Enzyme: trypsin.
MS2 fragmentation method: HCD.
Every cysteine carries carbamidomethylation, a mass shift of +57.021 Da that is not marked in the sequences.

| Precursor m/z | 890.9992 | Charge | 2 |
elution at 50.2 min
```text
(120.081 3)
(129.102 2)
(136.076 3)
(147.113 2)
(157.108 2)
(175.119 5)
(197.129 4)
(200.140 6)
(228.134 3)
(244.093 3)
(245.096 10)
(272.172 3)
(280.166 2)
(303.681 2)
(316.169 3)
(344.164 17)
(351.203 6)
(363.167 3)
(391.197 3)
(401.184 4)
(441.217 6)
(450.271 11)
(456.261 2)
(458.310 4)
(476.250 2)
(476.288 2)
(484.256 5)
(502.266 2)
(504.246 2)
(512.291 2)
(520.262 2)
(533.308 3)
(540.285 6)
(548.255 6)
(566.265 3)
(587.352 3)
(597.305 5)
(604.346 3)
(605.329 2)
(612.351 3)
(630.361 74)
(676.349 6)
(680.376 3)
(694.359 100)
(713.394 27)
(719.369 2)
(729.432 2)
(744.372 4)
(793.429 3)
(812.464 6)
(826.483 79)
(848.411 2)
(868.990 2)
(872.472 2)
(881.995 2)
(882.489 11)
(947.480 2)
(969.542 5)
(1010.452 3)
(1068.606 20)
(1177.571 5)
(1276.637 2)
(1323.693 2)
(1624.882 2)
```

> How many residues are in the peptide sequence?
Residues: 17.

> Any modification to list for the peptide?
None.

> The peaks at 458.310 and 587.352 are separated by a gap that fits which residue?
The peaks are 129.042 apart, matching glutamate (E) with residue mass 129.043.

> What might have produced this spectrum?
RTGAIVDVPVGEELLGR
Confidence: 0.99

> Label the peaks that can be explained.
157.108 → y1-H2O+
175.119 → y1+
458.310 → y4+
533.308 → b11++
587.352 → y5+
713.394 → b7+
812.464 → b8+
881.995 → precursor-H2O++
882.489 → precursor-NH3++
969.542 → y9+
1068.606 → y10+
1323.693 → b13+
1624.882 → y16+

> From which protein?
ATP synthase F(1) complex subunit alpha, mitochondrial (ATP5F1A, P25705, Homo sapiens), residues 133 to 149; the same sequence is also encoded elsewhere (other genes: 1).

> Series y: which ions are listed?
y1, y4, y5, y9, y10 and y16.

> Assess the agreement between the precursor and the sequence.
That is an error of -0.3 ppm, since the calculated m/z is 890.9994.